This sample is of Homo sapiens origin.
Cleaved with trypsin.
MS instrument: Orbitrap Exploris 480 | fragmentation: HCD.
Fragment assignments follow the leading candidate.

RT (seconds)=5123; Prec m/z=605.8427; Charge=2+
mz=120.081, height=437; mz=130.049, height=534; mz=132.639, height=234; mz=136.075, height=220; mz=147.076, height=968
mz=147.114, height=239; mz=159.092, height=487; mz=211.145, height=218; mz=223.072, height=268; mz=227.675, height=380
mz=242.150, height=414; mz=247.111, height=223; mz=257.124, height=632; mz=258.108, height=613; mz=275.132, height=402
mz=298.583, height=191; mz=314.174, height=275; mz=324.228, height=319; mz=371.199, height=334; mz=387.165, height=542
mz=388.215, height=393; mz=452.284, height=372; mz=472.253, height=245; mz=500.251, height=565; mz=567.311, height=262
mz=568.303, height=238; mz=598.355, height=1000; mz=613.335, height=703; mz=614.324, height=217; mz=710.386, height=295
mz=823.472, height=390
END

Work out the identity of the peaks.
y1-NH3 (130.049), y1 (147.076), immonium W (159.092), int LP (211.145), int LQ (242.150), y2-H2O (257.124), y2-NH3 (258.108), y2 (275.132), int AEL (314.174), int LLP (324.228), b3 (387.165), y3 (388.215), int PLLQ (452.284), a4 (472.253), b4 (500.251), y5 (598.355), b5 (613.335), b6 (710.386), b7 (823.472)

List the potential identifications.
WAELLPLLQQ
Reliability: 0.99

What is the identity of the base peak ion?
m/z: 598.355 | Ion: y5 | Description: the last 5 residues (PLLQQ), charge 1+

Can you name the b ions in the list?
b3, b4, b5, b6 and b7.